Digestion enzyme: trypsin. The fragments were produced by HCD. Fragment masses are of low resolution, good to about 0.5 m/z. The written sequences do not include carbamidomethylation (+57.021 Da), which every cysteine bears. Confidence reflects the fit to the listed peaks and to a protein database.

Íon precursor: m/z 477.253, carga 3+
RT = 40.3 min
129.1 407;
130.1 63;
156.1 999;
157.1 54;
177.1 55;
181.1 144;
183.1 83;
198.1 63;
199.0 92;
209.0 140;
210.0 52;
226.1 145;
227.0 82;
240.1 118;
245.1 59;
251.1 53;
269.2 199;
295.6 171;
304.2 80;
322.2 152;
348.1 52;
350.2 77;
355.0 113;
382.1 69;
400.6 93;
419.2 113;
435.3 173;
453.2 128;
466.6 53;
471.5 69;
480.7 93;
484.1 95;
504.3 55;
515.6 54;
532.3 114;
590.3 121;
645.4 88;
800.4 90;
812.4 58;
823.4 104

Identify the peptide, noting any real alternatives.
QDEEKPLHALLH (confident, 99%)

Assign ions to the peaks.
156.1,y1
226.1,b2-H2O
251.1,y2-H2O
269.2,y2
295.6,y5^2
355.0,b3-H2O or b6-H2O^2
382.1,y3
400.6,y7^2
435.3,y4-H2O
453.2,y4
471.5,p-H2O^3
480.7,b8-NH3^2 or b8-H2O^2
484.1,b4-H2O
590.3,y5
800.4,y7

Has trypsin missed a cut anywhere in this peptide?
Missed sites: 0.